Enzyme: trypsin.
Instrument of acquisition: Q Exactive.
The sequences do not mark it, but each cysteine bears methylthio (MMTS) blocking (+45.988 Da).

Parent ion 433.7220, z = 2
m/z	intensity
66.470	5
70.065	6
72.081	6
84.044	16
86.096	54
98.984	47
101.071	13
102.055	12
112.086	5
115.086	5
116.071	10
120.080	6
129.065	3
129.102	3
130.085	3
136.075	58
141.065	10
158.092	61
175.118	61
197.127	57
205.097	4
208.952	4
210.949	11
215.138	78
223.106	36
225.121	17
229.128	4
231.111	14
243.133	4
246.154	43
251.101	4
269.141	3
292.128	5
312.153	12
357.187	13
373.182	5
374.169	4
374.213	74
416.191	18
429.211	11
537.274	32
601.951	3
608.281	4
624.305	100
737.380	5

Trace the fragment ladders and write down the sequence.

Precursor: m/z 433.7220; charge: 2+; neutral mass: 865.429 Da.

y ions: C-terminus first, starting mass water plus a proton (19.018):
y1 175.118: +156.100 = R
y2 246.154: +71.036 = A
y3 374.213: +128.059 = Q
y4 537.274: +163.061 = Y
y5 624.305: +87.031 = S
What is left from the last y ion to MH+: 242.13 = possibly E + L/I, or K + N

That gives <gap 242.13>SYQAR; these steps do not settle the rest.

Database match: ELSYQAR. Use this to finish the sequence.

242.13 = EL (calculated 242.127)
Whole peptide: calculated 865.429 Da, measured 865.429.

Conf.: very strong
Peak annotations: 84.044 (E-H2O immonium) | 86.096 (L/I immonium) | 101.071 (Q immonium) | 102.055 (a1) | 112.086 (R-NH3 immonium) | 136.075 (Y immonium) | 158.092 (y1-NH3) | 175.118 (y1) | 215.138 (a2) | 223.106 (int SY-CO) | 225.121 (b2-H2O) | 229.128 (y2-NH3) | 243.133 (b2) | 246.154 (y2) | 251.101 (int SY) | 269.141 (y4++) | 292.128 (int YQ) | 312.153 (b3-H2O) | 357.187 (y3-NH3) | 374.213 (y3) | 537.274 (y4) | 624.305 (y5)